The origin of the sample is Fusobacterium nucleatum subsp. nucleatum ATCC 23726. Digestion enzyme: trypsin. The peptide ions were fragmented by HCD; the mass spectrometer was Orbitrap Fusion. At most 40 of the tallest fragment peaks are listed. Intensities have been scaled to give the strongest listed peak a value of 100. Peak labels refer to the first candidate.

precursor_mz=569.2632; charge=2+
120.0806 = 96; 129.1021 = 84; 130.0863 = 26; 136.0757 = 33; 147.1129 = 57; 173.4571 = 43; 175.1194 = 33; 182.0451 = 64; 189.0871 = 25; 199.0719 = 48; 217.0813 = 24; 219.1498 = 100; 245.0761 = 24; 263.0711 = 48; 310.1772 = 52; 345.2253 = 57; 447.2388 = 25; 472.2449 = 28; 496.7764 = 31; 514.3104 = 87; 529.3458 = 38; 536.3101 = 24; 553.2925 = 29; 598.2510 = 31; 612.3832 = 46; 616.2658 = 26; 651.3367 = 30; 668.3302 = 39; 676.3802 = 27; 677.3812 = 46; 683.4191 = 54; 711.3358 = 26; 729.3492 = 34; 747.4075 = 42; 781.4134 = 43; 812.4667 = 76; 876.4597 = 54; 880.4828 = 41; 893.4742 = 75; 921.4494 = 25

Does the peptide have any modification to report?
None to report.

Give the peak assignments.
y1-H2O+ = 129.10 | y1-NH3+ = 130.09 | immonium Y = 136.08 | y1+ = 147.11 | a2+ = 189.09 | b2-H2O+ = 199.07 | b2+ = 217.08 | y4+ = 514.31 | y5+ = 677.38 | y7+ = 921.45

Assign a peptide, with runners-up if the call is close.
1. DTDEYPNRK (confident, 98%)